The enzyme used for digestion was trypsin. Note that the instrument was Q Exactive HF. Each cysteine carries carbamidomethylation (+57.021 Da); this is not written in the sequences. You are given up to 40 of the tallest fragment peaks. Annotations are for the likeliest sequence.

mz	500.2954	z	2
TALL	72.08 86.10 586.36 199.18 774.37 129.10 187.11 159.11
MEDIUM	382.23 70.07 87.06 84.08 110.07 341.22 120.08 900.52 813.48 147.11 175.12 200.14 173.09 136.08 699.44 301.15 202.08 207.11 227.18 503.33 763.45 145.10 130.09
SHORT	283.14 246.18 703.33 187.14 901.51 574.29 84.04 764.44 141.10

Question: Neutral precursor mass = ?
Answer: Evaluating 2 × (m/z − 1.00728) gives 998.576 Da.

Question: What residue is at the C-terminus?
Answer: It is lysine (K).

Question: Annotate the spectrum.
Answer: 147.11 (y1) | 246.18 (y2) | 586.36 (y6) | 699.44 (y7) | 813.48 (y8) | 900.52 (y9) | 187.11 (b2) | 301.15 (b3) | 129.10 (y1-H2O) | 130.09 (y1-NH3) | 341.22 (y7-H2O 2+) | 283.14 (b3-H2O) | 159.11 (a2) | 202.08 (int(SN)) | 70.07 (P immonium) | 72.08 (V immonium) | 84.08 (K-NH3 immonium) | 86.10 (L/I immonium) | 87.06 (N immonium)

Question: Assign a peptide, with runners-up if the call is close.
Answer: VSNISPGVVK (0.99)

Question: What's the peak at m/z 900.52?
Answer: The m/z 900.52 peak is y9, meaning the last 9 residues (SNISPGVVK), charge 1+.

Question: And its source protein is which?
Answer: Farnesol dehydrogenase-like (100117099, A0A7M7G275), residues 184 to 193; the same sequence is also encoded elsewhere (other genes: 1).

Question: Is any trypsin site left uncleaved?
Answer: Missed sites: 0.

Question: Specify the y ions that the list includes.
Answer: y1, y2, y6, y7, y8 and y9.